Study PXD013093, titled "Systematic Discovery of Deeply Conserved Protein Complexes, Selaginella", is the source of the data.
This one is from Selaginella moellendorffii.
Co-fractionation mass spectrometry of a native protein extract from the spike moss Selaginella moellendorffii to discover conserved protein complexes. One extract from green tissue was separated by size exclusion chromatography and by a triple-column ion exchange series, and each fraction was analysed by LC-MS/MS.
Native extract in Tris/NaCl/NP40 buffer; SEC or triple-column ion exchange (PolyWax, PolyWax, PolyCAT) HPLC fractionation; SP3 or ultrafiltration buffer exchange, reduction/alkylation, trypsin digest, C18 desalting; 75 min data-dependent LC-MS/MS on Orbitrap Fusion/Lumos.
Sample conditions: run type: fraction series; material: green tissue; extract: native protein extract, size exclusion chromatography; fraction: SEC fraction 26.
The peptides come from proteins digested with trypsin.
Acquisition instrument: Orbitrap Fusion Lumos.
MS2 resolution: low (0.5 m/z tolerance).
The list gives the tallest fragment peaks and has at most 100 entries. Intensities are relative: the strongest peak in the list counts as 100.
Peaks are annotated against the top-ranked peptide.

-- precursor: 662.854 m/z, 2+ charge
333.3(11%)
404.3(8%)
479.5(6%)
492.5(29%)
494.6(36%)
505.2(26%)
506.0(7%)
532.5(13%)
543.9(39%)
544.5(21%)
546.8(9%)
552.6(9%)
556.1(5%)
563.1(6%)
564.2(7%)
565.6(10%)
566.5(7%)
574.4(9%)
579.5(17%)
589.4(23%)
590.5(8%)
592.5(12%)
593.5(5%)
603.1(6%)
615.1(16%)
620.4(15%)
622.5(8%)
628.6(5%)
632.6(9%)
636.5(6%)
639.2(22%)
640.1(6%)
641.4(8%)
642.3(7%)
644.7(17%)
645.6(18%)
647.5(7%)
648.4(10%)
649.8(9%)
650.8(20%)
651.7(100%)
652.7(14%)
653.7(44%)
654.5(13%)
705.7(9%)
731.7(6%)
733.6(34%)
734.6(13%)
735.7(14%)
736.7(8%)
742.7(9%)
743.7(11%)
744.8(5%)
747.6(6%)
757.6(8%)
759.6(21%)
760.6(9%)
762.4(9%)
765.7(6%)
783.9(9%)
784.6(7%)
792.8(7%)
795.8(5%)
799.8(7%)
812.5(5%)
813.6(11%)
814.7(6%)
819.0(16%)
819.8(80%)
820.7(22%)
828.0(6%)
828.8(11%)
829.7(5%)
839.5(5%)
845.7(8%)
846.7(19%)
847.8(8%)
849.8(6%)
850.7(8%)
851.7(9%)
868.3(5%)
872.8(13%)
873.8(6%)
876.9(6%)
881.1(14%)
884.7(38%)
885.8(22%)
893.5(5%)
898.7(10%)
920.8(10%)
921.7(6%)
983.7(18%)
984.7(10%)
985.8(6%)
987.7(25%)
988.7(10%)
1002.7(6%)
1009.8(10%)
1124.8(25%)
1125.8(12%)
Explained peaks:
  653.7 precursor-H2O++
  733.6 y7
  1124.8 y10
  846.7 y8
  620.4 y6
  734.6 y7 iso1
  592.5 b5
  1125.8 y10 iso1
  1009.8 y9
  574.4 b5-H2O
  705.7 b6
  404.3 y4
  847.8 y8 iso1
  479.5 b4
  1002.7 b9-H2O
  593.5 b5 iso1
Shortlist:
1. SIDYIIDTVSAK, secure
Calculated mass: 1323.6922 Da; Bond coverage: 6 of 11; Neutral mass: 1323.693 Da; Specificity: one end was not made by the enzyme; Order not fixed by the main ion series: S1-I2, D7-T8, V9-K12